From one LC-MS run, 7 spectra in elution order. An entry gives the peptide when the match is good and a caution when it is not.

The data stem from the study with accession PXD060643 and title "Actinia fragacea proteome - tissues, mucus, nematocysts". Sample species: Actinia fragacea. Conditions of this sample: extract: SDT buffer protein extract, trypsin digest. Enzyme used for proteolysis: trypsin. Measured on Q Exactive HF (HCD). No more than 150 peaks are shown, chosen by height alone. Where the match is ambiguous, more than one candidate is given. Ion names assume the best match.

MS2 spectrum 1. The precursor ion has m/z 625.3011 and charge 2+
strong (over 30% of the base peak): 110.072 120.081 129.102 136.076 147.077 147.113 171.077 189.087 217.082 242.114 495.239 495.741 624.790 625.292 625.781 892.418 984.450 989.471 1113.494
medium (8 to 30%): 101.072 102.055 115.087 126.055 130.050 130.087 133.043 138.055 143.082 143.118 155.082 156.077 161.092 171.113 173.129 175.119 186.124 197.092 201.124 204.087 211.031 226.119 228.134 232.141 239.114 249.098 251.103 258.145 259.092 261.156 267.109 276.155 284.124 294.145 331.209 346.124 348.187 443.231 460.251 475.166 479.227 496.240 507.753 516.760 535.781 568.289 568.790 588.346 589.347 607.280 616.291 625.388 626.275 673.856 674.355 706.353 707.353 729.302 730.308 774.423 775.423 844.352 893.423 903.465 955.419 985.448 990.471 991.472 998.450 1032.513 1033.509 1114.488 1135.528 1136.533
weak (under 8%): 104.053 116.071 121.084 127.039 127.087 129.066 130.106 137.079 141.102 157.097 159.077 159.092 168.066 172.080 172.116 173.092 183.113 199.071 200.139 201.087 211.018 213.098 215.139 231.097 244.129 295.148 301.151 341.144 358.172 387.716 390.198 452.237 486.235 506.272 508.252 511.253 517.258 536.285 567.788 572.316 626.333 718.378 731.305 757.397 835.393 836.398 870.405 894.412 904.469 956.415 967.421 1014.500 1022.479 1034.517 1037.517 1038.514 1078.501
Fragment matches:
y1 +R 175.119
y2 +G 232.141
y3 +V 331.209
y4 +E 460.251
y5 +K 588.346
y6 +W 774.423
y6²⁺ 387.716
y7 +E 903.465
y7²⁺ 452.237
y8 +E 1032.513
y8²⁺ 516.760
b2 +SE 217.082
b3 +E 346.124
b4 +E 475.166
y6-NH3 757.397
y8-H2O 1014.500
y8-H2O²⁺ 507.753
b2-H2O 199.071
a2 189.087
immonium E 102.055
immonium W 159.092
y8-H2O²⁺+i 508.252
y8²⁺+i 517.258
y5+i 589.347
y6+i 775.423
y7+i 904.469
y8+i 1033.509
y8+2i 1034.517
First choice: SEEEWKEVGR isolated at M+1
Probability: 0.99
Calculated monoisotopic mass: 1247.5782 Da

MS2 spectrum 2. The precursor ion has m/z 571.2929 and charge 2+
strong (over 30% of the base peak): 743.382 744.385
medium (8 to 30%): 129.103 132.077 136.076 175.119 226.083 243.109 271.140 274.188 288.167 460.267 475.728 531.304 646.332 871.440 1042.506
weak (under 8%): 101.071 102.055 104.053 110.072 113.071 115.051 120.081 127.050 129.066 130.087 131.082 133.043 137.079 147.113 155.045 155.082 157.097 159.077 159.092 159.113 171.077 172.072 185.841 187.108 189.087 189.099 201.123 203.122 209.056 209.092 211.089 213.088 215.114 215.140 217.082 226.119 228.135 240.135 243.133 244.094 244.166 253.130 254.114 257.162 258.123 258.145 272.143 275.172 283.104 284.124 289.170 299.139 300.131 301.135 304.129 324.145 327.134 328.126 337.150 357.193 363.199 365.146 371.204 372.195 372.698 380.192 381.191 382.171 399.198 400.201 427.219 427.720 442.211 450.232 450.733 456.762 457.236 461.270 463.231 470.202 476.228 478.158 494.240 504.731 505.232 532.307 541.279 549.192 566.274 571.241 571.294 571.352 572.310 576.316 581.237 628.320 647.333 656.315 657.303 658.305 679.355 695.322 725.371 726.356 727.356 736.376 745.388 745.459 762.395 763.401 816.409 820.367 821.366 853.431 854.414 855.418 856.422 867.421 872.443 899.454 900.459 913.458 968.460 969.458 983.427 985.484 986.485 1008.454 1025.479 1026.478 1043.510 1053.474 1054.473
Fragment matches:
y1 +K 147.113
y2 +Q 275.172
y4 +GM 463.231
y5 +L 576.316
y6 +W 762.395
y7 +H 899.454
y7²⁺ 450.232
b2 +LE 243.133
b3 +H 380.192
b4 +W 566.274
b5 +L 679.355
b6 +G 736.376
b7 +M 867.421
y1-H2O 129.103
y1-NH3 130.087
y2-H2O 257.162
y2-NH3 258.145
a2 215.140
precursor²⁺ 571.294
immonium Q 101.071
immonium E 102.055
immonium M 104.053
immonium H 110.072
immonium W 159.092
y7²⁺+i 450.733
y6+i 763.401
y7+i 900.459
First choice: LEHWLGMQK
Probability: 0.90
Calculated monoisotopic mass: 1140.5750 Da; Precursor error: -3.3 ppm; Peptide ends: one end was not made by the enzyme

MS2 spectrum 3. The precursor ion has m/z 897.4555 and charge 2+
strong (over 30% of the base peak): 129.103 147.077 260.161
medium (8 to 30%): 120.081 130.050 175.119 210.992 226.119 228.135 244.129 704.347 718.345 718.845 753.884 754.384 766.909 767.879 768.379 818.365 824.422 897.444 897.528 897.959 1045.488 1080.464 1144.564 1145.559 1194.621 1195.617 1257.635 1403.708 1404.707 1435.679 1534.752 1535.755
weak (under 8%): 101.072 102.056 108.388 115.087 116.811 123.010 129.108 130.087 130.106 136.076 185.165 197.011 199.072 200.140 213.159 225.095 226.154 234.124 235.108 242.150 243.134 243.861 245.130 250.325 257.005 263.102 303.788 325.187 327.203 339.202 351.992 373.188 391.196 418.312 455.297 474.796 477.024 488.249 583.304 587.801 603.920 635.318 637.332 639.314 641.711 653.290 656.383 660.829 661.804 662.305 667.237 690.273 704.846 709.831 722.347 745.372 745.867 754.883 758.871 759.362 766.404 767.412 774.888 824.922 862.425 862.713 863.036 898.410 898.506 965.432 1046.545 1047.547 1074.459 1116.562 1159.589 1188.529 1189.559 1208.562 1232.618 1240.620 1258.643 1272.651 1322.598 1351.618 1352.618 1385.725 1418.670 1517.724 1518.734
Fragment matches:
y1 +Q 147.077
y2 +I 260.161
y10 1159.589
y12 +PF 1403.708
y13²⁺ +K 766.404
b2 +FD 263.102
b3 +K 391.196
b4 +P 488.249
b5 +F 635.318
b6 +S 722.347
b8 +NE 965.432
b9 +D 1080.464
b10 +K 1208.562
b11 +N 1322.598
b11²⁺ 661.804
b12 +L 1435.679
b12²⁺ 718.345
b13 +V 1534.752
b13²⁺ 767.879
b14²⁺ +I 824.422
y1-NH3 130.050
y2-H2O 242.150
y2-NH3 243.134
b3-H2O 373.188
b6-H2O 704.347
b11-NH3²⁺ 653.290
b12-NH3 1418.670
b12-NH3²⁺ 709.831
b13-NH3 1517.724
b13-H2O²⁺ 758.871
b13-NH3²⁺ 759.362
a2 235.108
LV-CO internal 185.165
NL-CO internal 200.140
LV internal 213.159
KP internal 226.154
NL internal 228.135
DK internal 244.129
PF internal 245.130
NLV internal 327.203
KNLV internal 455.297
PFSNED internal 690.273
immonium Q 101.072
immonium E 102.056
immonium F 120.081
b11²⁺+i 662.305
b12²⁺+i 718.845
b13²⁺+i 768.379
b14²⁺+i 824.922
y12+i 1404.707
b13-NH3+i 1518.734
b13+i 1535.755
First choice: FDKPFSNEDKNLVIQ
Probability: 0.99
Calculated monoisotopic mass: 1792.8996 Da; Precursor error: -1.7 ppm; Peptide ends: one end was not made by the enzyme

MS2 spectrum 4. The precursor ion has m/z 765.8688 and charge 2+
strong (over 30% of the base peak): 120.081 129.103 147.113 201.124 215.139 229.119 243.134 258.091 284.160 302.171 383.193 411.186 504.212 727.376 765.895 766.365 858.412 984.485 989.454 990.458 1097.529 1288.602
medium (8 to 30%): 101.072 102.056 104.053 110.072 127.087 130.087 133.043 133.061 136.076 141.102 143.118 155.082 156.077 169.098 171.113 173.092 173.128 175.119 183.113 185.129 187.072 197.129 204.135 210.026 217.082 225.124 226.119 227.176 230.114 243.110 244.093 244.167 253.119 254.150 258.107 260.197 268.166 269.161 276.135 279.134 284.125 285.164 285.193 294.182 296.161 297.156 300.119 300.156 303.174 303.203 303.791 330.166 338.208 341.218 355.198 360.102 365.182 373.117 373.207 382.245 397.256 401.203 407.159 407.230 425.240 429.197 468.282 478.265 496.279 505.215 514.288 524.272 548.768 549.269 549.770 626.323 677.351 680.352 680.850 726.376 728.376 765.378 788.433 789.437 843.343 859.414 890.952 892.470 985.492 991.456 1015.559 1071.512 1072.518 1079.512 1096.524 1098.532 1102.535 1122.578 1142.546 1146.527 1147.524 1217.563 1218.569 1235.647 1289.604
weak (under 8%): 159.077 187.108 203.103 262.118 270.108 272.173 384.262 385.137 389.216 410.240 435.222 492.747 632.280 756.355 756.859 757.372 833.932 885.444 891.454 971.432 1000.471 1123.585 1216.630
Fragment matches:
y1 +K 147.113
y2 +L 260.197
y3 +H 397.256
y5 +ND 626.323
y6 +T 727.376
y7 +M 858.412
y8 +M 989.454
y9 +L 1102.535
y10 +D 1217.563
y11 +A 1288.602
b2 +EI 243.134
b4 +AD 429.197
y1-H2O 129.103
y1-NH3 130.087
b2-H2O 225.124
b3-H2O 296.161
b4-H2O 411.186
b5-H2O 524.272
a1 102.056
a2 215.139
a4 401.203
IAD internal 300.156
immonium M 104.053
immonium H 110.072
y6+i 728.376
y7+i 859.414
y8+i 990.458
y8+2i 991.456
y10+i 1218.569
y11+i 1289.604
First choice: EIADLMMTNDHLK
Probability: 0.99
Calculated monoisotopic mass: 1529.7218 Da; Precursor error: +0.8 ppm; Peptide ends: one end was not made by the enzyme

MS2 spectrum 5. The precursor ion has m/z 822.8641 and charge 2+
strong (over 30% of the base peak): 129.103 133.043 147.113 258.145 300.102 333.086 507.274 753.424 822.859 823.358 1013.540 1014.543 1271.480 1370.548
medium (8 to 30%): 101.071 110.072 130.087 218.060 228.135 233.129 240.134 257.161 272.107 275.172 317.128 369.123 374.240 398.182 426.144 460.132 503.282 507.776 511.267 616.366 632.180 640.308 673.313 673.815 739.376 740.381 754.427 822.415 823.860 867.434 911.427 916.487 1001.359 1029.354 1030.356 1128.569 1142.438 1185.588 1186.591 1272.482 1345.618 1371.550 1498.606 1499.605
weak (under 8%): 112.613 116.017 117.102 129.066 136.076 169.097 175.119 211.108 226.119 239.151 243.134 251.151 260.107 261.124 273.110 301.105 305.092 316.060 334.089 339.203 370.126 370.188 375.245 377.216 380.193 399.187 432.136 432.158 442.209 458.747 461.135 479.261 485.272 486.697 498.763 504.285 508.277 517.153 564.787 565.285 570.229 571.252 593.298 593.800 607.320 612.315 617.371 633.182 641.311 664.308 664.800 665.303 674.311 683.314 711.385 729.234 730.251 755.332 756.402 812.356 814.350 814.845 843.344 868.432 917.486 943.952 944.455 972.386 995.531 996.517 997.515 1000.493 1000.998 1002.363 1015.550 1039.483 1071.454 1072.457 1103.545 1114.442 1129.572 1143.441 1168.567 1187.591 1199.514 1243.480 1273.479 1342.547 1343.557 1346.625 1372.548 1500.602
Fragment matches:
y1 +K 147.113
y2 +Q 275.172
y3 +V 374.240
y4 +E 503.282
y5 +L 616.366
y6 +H 753.424
y7 +Y 916.487
y7²⁺ 458.747
y8 +P 1013.540
y8²⁺ 507.274
y9 +D 1128.569
y9²⁺ 564.787
y10 +G 1185.588
y10²⁺ 593.298
y11 +C[Carbamidomethyl] 1345.618
y11²⁺ 673.313
b3 +C[Pyro-carbamidomethyl]GV 300.102
b4 +C[Carbamidomethyl] 460.132
b5 +G 517.153
b6 +D 632.180
b7 +P 729.234
b9 +YH 1029.354
b10 +L 1142.438
b11 +E 1271.480
b12 +V 1370.548
b13 +Q 1498.606
y1-H2O 129.103
y1-NH3 130.087
y2-H2O 257.161
y2-NH3 258.145
y4-H2O 485.272
y8-H2O 995.531
y8-NH3 996.517
y8-NH3²⁺ 498.763
y10-NH3 1168.567
y11-H2O²⁺ 664.308
y11-NH3²⁺ 664.800
a1 116.017
a3 272.107
a4 432.136
a9 1001.359
a10 1114.442
a11 1243.480
a12 1342.547
precursor-NH3²⁺ 814.350
precursor²⁺ 822.859
C[Carbamidomethyl]G internal 218.060
VQ internal 228.135
PY-CO internal 233.129
LE internal 243.134
HL internal 251.151
VC[Carbamidomethyl] internal 260.107
PY internal 261.124
GVC[Carbamidomethyl] internal 317.128
C[Carbamidomethyl]GD internal 333.086
HLE internal 380.193
PYH internal 398.182
HLEV internal 479.261
PYHL internal 511.267
PYHLE internal 640.308
PYHLEV internal 739.376
immonium Q 101.071
immonium H 110.072
immonium C(cam) 133.043
immonium Y 136.076
a3+i 273.110
b3+i 301.105
C[Carbamidomethyl]GD internal+i 334.089
y3+i 375.245
PYH internal+i 399.187
b4+i 461.135
y4+i 504.285
y8²⁺+i 507.776
y8²⁺+2i 508.277
y9²⁺+i 565.285
y10²⁺+i 593.800
y5+i 617.371
b6+i 633.182
PYHLE internal+i 641.311
y11-NH3²⁺+i 665.303
y11²⁺+i 673.815
y11²⁺+2i 674.311
PYHLEV internal+i 740.381
y6+i 754.427
precursor-NH3²⁺+i 814.845
precursor²⁺+i 823.358
precursor²⁺+2i 823.860
y7+i 917.486
y8-NH3+i 997.515
a9+i 1002.363
y8+i 1014.543
y8+2i 1015.550
b9+i 1030.356
y9+i 1129.572
b10+i 1143.441
y10+i 1186.591
y10+2i 1187.591
b11+i 1272.482
b11+2i 1273.479
a12+i 1343.557
y11+i 1346.625
b12+i 1371.550
b12+2i 1372.548
b13+i 1499.605
b13+2i 1500.602
First choice: C[Pyro-carbamidomethyl]GVC[Carbamidomethyl]GDPYHLEVQK
Probability: 0.70
Runners-up: none of these (prob. 0.30)

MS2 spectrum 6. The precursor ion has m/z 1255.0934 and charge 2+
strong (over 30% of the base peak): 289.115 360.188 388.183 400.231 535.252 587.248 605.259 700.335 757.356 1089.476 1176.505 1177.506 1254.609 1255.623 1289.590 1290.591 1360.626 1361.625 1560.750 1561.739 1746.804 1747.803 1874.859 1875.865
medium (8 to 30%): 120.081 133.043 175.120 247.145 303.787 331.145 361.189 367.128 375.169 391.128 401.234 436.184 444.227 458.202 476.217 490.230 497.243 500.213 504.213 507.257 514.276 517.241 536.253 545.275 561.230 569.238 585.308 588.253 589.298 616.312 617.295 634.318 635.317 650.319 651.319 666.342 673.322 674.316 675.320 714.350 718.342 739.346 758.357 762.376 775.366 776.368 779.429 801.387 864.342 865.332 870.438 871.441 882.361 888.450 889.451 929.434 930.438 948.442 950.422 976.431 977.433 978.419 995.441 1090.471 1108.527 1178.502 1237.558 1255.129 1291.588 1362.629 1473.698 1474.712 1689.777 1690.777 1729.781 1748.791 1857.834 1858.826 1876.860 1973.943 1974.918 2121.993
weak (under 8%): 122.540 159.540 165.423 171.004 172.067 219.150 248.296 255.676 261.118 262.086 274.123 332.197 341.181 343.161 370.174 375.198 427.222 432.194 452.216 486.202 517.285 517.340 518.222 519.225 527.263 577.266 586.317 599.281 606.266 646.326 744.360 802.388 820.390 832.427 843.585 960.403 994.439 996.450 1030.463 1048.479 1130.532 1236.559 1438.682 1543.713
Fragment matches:
y1 +R 175.120
y3 +PQ 400.231
y4 +N 514.276
y5 +A 585.308
y6 +Q[Deamidated] 714.350
y7 +S 801.387
y8 +Q 929.434
y9 +C[Carbamidomethyl] 1089.476
y10 +S 1176.505
y11 +L 1289.590
y12 +A 1360.626
y13 +L 1473.698
y14 +S 1560.750
y15 +E 1689.777
y16 +G 1746.804
y17 +Q 1874.859
y18 +V 1973.943
b3 +SSN 289.115
b4 +V 388.183
b5 +F 535.252
b6 +V 634.318
b7 +Q 762.376
b9 +GE 948.442
y4-NH3 497.243
y14-NH3 1543.713
y16-NH3 1729.781
y17-NH3 1857.834
b4-H2O 370.174
b5-H2O 517.241
b5-NH3 518.222
b6-H2O 616.312
b6-NH3 617.295
b7-H2O 744.360
b11-H2O 1130.532
b15-H2O 1561.739
a3 261.118
a4 360.188
a5 507.257
VF-CO internal 219.150
VF internal 247.145
NVF internal 361.189
ALSC[Carbamidomethyl] internal 432.194
immonium F 120.081
immonium C(cam) 133.043
y3+i 401.234
b5-NH3+i 519.225
b5+i 536.253
y5+i 586.317
b6+i 635.317
y7+i 802.388
y8+i 930.438
y9+i 1090.471
y10+i 1177.506
y10+2i 1178.502
y11+i 1290.591
y11+2i 1291.588
y12+i 1361.625
y12+2i 1362.629
y13+i 1474.712
y15+i 1690.777
y16+i 1747.803
y17-NH3+i 1858.826
y17+i 1875.865
y17+2i 1876.860
First choice: SSNVFVQGESLALSC[Carbamidomethyl]QSQ[Deamidated]ANPQR isolated at M+1
Probability: 0.90
Calculated monoisotopic mass: 2507.1711 Da

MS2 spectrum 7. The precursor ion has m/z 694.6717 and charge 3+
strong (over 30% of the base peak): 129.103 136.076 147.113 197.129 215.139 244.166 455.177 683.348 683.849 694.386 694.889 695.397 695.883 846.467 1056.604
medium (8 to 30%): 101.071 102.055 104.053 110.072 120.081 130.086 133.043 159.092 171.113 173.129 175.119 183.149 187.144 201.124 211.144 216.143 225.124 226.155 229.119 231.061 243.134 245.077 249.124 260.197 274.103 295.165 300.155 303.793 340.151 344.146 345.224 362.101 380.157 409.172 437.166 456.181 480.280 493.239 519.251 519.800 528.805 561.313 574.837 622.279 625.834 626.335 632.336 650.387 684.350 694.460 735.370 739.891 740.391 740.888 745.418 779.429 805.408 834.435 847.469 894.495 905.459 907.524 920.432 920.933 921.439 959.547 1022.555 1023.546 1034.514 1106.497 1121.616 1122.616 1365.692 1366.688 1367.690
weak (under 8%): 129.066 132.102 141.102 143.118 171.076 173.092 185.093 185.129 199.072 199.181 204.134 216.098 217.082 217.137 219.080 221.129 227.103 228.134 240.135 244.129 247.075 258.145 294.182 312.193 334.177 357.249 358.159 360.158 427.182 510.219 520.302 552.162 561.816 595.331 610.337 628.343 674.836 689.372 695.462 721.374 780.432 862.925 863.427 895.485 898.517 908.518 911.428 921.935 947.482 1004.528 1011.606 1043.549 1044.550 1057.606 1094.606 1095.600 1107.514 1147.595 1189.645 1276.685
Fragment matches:
y1 +K 147.113
y2 +I 260.197
y4 +GY 480.280
y6 +GL 650.387
y7 +E 779.429
y8 +K 907.524
y9 +D 1022.555
y10 +V 1121.616
y10²⁺ 561.313
y11²⁺ +E 625.834
y12 +N[Deamidated] 1365.692
y12²⁺ 683.348
y13²⁺ +I 739.891
y14²⁺ +M 805.408
y15²⁺ +D 862.925
y16²⁺ +D 920.432
b2 +EL 243.134
b3 +D 358.159
y1-H2O 129.103
y1-NH3 130.086
y9-H2O 1004.528
y12-NH3²⁺ 674.836
y16-H2O²⁺ 911.428
b2-H2O 225.124
b3-H2O 340.151
b4-H2O 455.177
a1 102.055
a2 215.139
GL-CO internal 143.118
GL internal 171.113
LD-CO internal 201.124
N[Deamidated]E-CO internal 217.082
DM-CO internal 219.080
GLG internal 228.134
LD internal 229.119
DD internal 231.061
KE-H2O internal 240.135
DK internal 244.129
N[Deamidated]E internal 245.077
DM internal 247.075
KE internal 258.145
EGL internal 300.155
LGY internal 334.177
LDD internal 344.146
DMI internal 360.158
DDM internal 362.101
immonium M 104.053
immonium Y 136.076
a2+i 216.143
b4-H2O+i 456.181
y10²⁺+i 561.816
y11²⁺+i 626.335
y12²⁺+i 683.849
y12²⁺+2i 684.350
y13²⁺+i 740.391
y13²⁺+2i 740.888
y7+i 780.432
y15²⁺+i 863.427
y16²⁺+i 920.933
y16²⁺+2i 921.439
y16²⁺+3i 921.935
y10+i 1122.616
y12+i 1366.688
y12+2i 1367.690
First choice: ELDDMIN[Deamidated]EVDKEGLGYIK
Probability: 0.99
Calculated monoisotopic mass: 2080.9875 Da; Precursor error: +2.8 ppm